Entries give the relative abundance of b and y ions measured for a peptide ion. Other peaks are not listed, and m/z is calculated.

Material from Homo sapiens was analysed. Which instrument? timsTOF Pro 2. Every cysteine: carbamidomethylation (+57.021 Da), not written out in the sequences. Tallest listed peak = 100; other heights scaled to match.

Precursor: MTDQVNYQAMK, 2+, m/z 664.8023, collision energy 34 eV
1. 349.190   76 y3
2. 476.181   100 b4
3. 477.249   73 y4
4. 640.312   51 y5
5. 754.355   54 y6
6. 852.356   59 b7
7. 853.424   24 y7
8. 981.482   51 y8
9. 1096.509   98 y9

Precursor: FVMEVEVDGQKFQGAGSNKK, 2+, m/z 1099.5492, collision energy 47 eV
1. 378.185   47 b3
2. 507.227   98 b4
3. 533.304   53 y5
4. 604.341   22 y6
5. 606.296   73 b5
6. 661.363   49 y7
7. 735.338   20 b6
8. 789.421   100 y8
9. 936.490   59 y9
10. 949.434   24 b8
11. 1249.665   55 y12
12. 1364.692   22 y13
13. 1537.736   92 b13

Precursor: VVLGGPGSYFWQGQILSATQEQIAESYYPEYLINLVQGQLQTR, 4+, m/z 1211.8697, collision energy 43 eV
1. 404.225   40 y3
2. 517.309   100 y4
3. 667.377   86 b8
4. 702.389   19 y6
5. 830.441   88 b9
6. 830.448   88 y7
7. 929.516   52 y8
8. 1156.643   21 y10
9. 1157.589   40 y19 2+
10. 1269.727   52 y11
11. 1348.668   98 b13
12. 1378.201   42 y23 2+

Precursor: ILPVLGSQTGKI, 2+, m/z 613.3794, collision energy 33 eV
1. 324.228   37 b3
2. 423.297   46 b4
3. 546.325   26 y5
4. 633.357   30 y6
5. 690.378   53 y7
6. 803.462   40 y8
7. 902.531   23 y9
8. 999.583   100 y10

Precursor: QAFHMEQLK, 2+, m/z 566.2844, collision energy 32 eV
1. 347.171   56 b3
2. 388.255   62 y3
3. 517.298   100 y4
4. 648.339   37 y5
5. 744.313   79 b6
6. 785.397   81 y6
7. 932.466   26 y7

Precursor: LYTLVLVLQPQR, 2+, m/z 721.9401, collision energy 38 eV
1. 277.155   27 b2
2. 378.202   60 b3
3. 400.230   47 y3
4. 491.286   6 b4
5. 528.289   65 y4
6. 590.355   22 b5
7. 641.373   100 y5
8. 703.439   44 b6
9. 740.441   15 y6
10. 802.507   25 b7
11. 853.525   54 y7
12. 952.594   56 y8
13. 1065.678   13 y9
14. 1166.726   37 y10

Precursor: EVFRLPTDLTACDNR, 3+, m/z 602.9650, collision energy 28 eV
1. 289.162   40 y2
2. 479.753   17 b8 2+
3. 532.288   62 b4
4. 564.219   77 y4
5. 581.761   24 y10 2+
6. 586.819   50 b10 2+
7. 635.257   100 y5
8. 645.372   18 b5
9. 736.304   8 y6
10. 759.867   17 b13 2+
11. 789.888   37 y13 2+
12. 849.388   21 y7
13. 958.499   78 b8
14. 964.415   8 y8
15. 1065.463   19 y9
16. 1071.583   17 b9

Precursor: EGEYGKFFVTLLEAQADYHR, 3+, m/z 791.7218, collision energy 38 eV
1. 316.114   81 b3
2. 395.186   78 y6 2+
3. 430.704   89 y7 2+
4. 475.241   89 y3
5. 495.225   60 y8 2+
6. 551.767   62 y9 2+
7. 579.777   29 b10 2+
8. 590.268   36 y4
9. 636.319   64 b11 2+
10. 661.305   34 y5
11. 789.364   49 y6
12. 811.362   37 b7
13. 855.436   49 y14 2+
14. 860.401   97 y7
15. 989.444   15 y8
16. 1057.499   47 b9
17. 1102.528   100 y9
18. 1158.547   60 b10
19. 1271.631   15 b11